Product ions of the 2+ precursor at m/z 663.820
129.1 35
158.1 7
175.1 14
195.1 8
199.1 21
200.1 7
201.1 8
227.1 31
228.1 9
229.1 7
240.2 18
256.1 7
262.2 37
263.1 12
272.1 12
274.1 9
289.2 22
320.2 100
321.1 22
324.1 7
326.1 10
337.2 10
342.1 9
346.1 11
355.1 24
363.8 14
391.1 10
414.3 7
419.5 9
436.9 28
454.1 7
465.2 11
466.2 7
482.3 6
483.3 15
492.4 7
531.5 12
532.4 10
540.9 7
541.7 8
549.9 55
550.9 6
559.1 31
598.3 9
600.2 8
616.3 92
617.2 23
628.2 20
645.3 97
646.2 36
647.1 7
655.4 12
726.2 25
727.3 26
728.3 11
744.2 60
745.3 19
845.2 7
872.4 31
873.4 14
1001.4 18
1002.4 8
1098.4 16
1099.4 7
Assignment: [+42.0106]-ADPEKQGPAESR 0.99
Modifications: acetylation on the N-terminus
Chemical formula: C54H87N17O22
Calculated mass: 1325.6212 Da
Backbone bonds with an ion: 9 of 11
From protein: Nucleosome assembly protein 1-like 5 (Nap1l5, Q9JJF0)
Precursor neutral mass: 1325.625 Da
Order taken from the database: A1-D2, P8-A9
Fragment ions: {"y1": 175.1, "y2": 262.2, "y3": 391.1, "y5": 559.1, "y6": 616.3, "y7": 744.2, "y8": 872.4, "y9": 1001.4, "y10": 1098.4, "y10++": 549.9, "b3": 326.1, "y1-NH3": 158.1, "y7-H2O": 726.2, "y7-NH3": 727.3, "y9-H2O++": 492.4, "a2": 201.1, "y8++ or b4-H2O": 436.9, "y6-H2O or y11-H2O++": 598.3, "y6 isotope": 617.2, "y7-NH3 isotope": 728.3, "y7 isotope": 745.3, "y8 isotope": 873.4, "y9 isotope": 1002.4, "y10 isotope": 1099.4}

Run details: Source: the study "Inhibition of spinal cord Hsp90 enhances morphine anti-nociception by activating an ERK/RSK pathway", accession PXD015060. Species: Mus musculus. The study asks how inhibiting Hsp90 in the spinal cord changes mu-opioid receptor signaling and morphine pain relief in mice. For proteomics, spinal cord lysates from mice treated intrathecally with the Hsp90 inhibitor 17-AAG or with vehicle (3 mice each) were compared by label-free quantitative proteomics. Sample conditions: material: spinal cord lysate; extract: SDS-PAGE gel slice, in-gel trypsin digest. These spectra were measured on Orbitrap Fusion Lumos. Fragment masses are of low resolution, good to about 0.5 m/z.